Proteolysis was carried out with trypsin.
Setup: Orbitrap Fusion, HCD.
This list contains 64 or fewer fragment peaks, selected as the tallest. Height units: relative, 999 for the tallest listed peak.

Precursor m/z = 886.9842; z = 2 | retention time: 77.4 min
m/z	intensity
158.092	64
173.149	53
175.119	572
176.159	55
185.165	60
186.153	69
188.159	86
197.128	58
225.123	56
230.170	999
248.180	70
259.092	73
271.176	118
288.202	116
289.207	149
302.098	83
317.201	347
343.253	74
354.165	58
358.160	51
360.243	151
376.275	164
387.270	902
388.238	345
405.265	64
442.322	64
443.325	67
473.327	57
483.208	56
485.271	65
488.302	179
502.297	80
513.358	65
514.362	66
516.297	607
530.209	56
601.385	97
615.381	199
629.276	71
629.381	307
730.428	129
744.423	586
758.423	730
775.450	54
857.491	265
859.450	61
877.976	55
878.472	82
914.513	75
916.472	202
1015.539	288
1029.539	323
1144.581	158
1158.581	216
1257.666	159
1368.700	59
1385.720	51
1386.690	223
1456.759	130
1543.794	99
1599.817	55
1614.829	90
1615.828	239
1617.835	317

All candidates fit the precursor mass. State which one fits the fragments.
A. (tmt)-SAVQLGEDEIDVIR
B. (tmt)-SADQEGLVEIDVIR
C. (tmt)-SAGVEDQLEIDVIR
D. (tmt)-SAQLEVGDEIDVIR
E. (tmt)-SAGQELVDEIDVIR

D; (tmt)-SAQLEVGDEIDVIR. Looking at matched b and y ions, we get 15 for A, 13 for B, 14 for C, 23 for D and 15 for E.

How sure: 0.99
Fragment annotation:
y1-NH3: 158.092
y1: 175.119
tag ion: 230.170
y2-NH3: 271.176
y2: 288.202
a1: 289.207
int(GDE): 302.098
b1: 317.201
int(DEI): 358.160
a2: 360.243
y3: 387.270
b2: 388.238
y4-NH3: 485.271
a3: 488.302
y4: 502.297
b3: 516.297
a4: 601.385
y5: 615.381
b4: 629.381
a5: 730.428
y6: 744.423
b5: 758.423
b6: 857.491
y7: 859.450
prec-H2O^2: 877.976
prec-NH3^2: 878.472
b7: 914.513
y8: 916.472
y9: 1015.539
b8: 1029.539
y10: 1144.581
b9: 1158.581
y11: 1257.666
y12: 1385.720
b11: 1386.690
y13: 1456.759